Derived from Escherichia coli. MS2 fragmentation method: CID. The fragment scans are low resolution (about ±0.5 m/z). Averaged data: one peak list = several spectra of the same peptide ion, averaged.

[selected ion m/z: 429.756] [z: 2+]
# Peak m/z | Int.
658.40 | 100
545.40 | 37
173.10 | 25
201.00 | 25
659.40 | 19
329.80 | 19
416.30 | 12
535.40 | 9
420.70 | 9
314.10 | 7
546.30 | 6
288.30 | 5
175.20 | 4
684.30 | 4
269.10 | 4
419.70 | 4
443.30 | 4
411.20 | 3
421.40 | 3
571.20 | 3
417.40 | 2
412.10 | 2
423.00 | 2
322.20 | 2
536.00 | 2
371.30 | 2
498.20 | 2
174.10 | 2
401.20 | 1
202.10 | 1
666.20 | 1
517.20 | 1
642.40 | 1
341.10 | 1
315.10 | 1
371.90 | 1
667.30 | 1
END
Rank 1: SLLEQLR
Match probability: 50%
Other possibilities: SLLEQIR - 50%
Ions assigned (first sequence): y1 (175.20), y2 (288.30), y3 (416.30), y4 (545.40), y5 (658.40), y5(2+) (329.80), b2 (201.00), b3 (314.10), b4 (443.30), b5 (571.20), b6 (684.30), a2 (173.10), precursor-H2O(2+) (420.70), y3 isotope (417.40), y4 isotope (546.30), y5 isotope (659.40)